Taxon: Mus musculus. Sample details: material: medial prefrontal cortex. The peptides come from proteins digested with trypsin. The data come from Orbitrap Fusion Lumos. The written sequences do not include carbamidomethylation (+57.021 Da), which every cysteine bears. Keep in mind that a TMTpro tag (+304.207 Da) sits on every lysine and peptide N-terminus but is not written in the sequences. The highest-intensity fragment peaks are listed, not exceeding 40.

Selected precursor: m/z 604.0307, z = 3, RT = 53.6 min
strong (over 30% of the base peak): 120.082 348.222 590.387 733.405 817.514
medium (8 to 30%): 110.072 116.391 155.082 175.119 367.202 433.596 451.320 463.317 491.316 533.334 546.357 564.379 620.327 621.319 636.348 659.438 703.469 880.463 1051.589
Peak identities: y1 = 175.119 | y5 = 636.348 | y6 = 733.405 | y6 2+ = 367.202 | y7 = 880.463 | b2 = 491.316 | b3 = 590.387 | b4 = 703.469 | b6 = 817.514 | a2 = 463.317 | internal PG = 155.082 | imm. F = 120.082
Peptide: SVVIGGLFPGIQYR
Posterior probability: 90%
Modified residues: only the fixed ones | Molecular formula: C79[13C]7H137N19[15N]2O21 | Precursor mass error: +12.7 ppm | Protein: Roundabout homolog 2 (Robo2, Q7TPD3) | Location: 802-815 | Species: Mus musculus | Neutral mass: 1809.070 Da